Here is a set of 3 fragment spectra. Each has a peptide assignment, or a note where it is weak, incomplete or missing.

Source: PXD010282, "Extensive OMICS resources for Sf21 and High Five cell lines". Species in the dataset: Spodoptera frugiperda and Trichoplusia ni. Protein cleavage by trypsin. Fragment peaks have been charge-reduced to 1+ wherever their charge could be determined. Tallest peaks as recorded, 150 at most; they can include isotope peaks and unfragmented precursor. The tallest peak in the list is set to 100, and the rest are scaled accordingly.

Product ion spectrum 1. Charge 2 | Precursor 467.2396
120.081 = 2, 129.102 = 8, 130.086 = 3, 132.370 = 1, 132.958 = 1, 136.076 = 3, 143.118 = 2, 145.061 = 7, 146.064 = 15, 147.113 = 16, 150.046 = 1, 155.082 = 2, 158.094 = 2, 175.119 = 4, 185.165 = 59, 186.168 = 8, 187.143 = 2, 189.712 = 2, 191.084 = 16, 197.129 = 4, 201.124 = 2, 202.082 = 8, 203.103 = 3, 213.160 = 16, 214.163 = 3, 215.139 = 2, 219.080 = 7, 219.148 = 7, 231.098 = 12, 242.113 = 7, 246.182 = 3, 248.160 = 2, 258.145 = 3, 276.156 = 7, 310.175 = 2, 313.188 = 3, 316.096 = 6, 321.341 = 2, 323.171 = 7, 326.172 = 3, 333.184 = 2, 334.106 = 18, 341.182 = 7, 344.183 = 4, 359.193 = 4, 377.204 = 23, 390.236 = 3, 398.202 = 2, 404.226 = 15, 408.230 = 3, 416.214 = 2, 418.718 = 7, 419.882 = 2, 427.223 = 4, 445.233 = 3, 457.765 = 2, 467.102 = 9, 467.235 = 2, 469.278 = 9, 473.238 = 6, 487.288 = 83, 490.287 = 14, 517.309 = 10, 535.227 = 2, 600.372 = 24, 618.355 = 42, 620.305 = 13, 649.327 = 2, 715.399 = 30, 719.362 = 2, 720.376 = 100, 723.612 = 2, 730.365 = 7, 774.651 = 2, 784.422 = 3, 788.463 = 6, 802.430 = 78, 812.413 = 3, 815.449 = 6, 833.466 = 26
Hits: {"MSDLPGSVK": "99%"}
Assigned peaks: y1-H2O at 129.10; y1-NH3 at 130.09; y1 at 147.11; a2 at 191.08; b2 at 219.08; PGS internal at 242.11; y2 at 246.18; b3-H2O at 316.10; DLP internal at 326.17; b3 at 334.11; PGSV internal at 341.18; y4 at 390.24; y5-H2O at 469.28; y5 at 487.29; y6 at 600.37; y7 at 715.40; y8-H2O at 784.42; y8 at 802.43

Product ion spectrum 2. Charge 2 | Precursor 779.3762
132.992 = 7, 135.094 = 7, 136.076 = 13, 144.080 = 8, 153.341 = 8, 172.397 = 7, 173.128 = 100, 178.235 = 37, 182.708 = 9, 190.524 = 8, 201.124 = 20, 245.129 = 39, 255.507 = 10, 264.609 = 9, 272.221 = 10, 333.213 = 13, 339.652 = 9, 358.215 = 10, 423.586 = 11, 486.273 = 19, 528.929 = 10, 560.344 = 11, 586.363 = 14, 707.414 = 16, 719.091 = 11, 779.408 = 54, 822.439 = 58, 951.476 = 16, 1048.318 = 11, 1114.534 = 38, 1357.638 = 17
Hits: no reliable match

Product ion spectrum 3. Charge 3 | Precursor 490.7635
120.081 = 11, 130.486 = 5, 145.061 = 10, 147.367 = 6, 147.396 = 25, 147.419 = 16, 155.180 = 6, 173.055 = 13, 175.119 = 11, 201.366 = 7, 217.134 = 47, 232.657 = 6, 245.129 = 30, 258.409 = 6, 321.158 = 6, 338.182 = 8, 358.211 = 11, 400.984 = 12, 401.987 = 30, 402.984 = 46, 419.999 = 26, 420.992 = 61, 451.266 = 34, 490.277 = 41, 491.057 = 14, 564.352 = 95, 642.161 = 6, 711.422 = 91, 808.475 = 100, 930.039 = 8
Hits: no reliable match